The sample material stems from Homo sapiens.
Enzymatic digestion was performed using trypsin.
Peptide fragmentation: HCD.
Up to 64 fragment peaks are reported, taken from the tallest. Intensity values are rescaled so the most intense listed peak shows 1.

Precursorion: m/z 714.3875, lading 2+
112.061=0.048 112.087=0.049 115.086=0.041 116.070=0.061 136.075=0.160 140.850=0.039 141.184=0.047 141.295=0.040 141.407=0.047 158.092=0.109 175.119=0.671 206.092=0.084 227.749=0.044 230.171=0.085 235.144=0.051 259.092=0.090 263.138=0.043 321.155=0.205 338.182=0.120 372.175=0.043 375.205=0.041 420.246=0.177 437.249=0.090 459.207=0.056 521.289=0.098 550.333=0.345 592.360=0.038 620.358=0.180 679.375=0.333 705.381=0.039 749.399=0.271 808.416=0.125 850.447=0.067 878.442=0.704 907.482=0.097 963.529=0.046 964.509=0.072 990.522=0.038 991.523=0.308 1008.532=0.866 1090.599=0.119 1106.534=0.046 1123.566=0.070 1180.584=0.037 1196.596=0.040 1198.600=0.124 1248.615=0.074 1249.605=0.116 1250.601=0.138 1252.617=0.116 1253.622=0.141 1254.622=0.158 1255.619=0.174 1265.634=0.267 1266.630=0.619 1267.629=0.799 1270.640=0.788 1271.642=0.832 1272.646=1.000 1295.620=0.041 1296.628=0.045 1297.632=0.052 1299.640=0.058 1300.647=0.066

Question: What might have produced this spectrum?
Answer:
* (tmtpro)-DTVEEIVYR [near certain, 99%]

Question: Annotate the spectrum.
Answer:
imm. R-NH3: 112.09
imm. Y: 136.08
y1-NH3: 158.09
y1: 175.12
internal VY-CO: 235.14
internal EE: 259.09
internal VY: 263.14
y2-NH3: 321.16
y2: 338.18
internal EEI: 372.18
b1: 420.25
y3: 437.25
internal TVEE: 459.21
b2: 521.29
y4: 550.33
a3: 592.36
b3: 620.36
y5: 679.38
parent-H2O 2+: 705.38
b4: 749.40
y6: 808.42
a5: 850.45
b5: 878.44
y7: 907.48
a6: 963.53
y8-H2O: 990.52
b6: 991.52
y8: 1008.53
b7: 1090.60

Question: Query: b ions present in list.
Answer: b1, b2, b3, b4, b5, b6 and b7.

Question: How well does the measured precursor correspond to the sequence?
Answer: m/z (calc) = 714.3887; error = -1.7 ppm.